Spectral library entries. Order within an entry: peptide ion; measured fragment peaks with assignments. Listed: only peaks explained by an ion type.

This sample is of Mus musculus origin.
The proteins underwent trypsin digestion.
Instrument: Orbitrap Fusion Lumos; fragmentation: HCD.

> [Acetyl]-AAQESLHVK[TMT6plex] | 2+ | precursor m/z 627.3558
	185.092  0.237 b2
	200.103  0.418 int AQ
	209.140  0.081 int HV-CO
	230.113  0.023 int QE-CO
	230.170  0.194 whole tag
	237.135  0.078 int HV
	240.098  0.030 int QE-H2O
	251.150  0.045 int LH
	258.109  0.113 int QE
	313.151  0.182 b3
	320.172  0.024 int SLH-H2O
	327.130  0.066 int QES-H2O
	329.146  0.116 int AQE
	338.182  0.076 int SLH
	345.141  0.046 int QES
	359.250  0.024 y1-NH3
	363.247  0.035 y4²⁺
	376.276  1.000 y1
	406.763  0.059 y5²⁺
	416.178  0.023 int AQES
	437.251  0.029 int SLHV
	442.193  0.168 b4
	462.280  0.035 y6-H2O²⁺
	467.225  0.038 int ESLH
	471.284  0.028 y6²⁺
	475.344  0.973 y2
	511.215  0.146 b5-H2O
	526.309  0.040 y7-H2O²⁺
	526.800  0.053 y7-NH3²⁺
	529.225  0.070 b5
	570.833  0.057 y8²⁺
	612.403  0.805 y3
	624.299  0.040 b6-H2O
	725.487  0.180 y4
	751.373  0.034 a7
	779.368  0.089 b7
	812.519  0.294 y5
	923.549  0.065 y6-H2O
	941.561  0.222 y6
	1052.592  0.050 y7-NH3
Certainty: almost certain

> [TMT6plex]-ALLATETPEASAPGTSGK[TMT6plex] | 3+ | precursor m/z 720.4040
	155.081  0.047 int PG
	199.108  0.104 int TP
	227.102  0.229 int PE
	230.170  0.268 whole tag
	256.129  0.035 int SAP
	298.140  0.099 int PEA
	301.207  0.091 b1
	376.276  0.363 y1
	379.224  0.036 y6-H2O²⁺
	385.171  0.035 int PEAS
	388.229  0.086 y6²⁺
	414.291  0.130 b2
	433.297  0.142 y2
	520.329  0.150 y3
	527.375  0.236 b3
	598.412  0.328 b4
	621.377  0.117 y4
	660.388  0.049 y5-H2O
	678.398  0.198 y5
	681.450  0.111 b5-H2O
	699.460  0.234 b5
	757.440  0.075 y6-H2O
	775.451  1.000 y6
	800.507  0.075 a6
	810.492  0.094 b6-H2O
	828.502  0.467 b6
	846.487  0.052 y7
	901.554  0.093 a7
	911.539  0.126 b7-H2O
	929.550  0.590 b7
	933.519  0.048 y8
	1155.649  0.043 b9
Certainty: almost certain